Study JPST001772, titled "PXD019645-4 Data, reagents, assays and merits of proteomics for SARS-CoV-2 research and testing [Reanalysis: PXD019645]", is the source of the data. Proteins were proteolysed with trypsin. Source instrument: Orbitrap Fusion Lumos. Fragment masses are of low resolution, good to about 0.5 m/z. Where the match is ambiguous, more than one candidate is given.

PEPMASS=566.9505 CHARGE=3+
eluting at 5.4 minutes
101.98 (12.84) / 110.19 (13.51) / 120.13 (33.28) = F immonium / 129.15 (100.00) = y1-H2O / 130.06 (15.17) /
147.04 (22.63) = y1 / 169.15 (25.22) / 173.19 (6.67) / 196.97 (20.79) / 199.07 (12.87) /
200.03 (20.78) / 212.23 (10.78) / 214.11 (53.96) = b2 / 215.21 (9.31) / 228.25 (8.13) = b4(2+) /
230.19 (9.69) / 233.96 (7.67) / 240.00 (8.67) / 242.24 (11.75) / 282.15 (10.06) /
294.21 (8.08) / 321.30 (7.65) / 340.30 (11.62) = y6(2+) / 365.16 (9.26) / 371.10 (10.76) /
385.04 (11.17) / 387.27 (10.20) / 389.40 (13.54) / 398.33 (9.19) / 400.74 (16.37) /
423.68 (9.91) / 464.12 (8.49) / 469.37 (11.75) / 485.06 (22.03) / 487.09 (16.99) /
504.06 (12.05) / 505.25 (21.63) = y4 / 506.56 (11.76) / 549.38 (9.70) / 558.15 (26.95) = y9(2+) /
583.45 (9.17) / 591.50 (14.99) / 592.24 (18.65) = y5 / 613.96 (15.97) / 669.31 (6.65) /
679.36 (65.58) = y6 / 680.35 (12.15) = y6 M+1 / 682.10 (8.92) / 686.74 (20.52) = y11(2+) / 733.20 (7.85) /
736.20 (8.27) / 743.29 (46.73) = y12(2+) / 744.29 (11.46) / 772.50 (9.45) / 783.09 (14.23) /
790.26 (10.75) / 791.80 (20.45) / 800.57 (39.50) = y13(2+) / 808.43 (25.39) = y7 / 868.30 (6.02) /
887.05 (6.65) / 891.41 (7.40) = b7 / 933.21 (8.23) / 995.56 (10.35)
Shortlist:
  VNLKEC[+57.0215]FESSETKK (0.99)
Modified residues: carbamidomethylation on C6 | Molecular formula: C72H119N19O26S | Calculated monoisotopic mass: 1697.8294 Da | Mass error: +0.1 ppm | Intensity explained: 48% | Bonds covered: 10 of 13 | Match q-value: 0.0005 | Observed mass: 1697.830 Da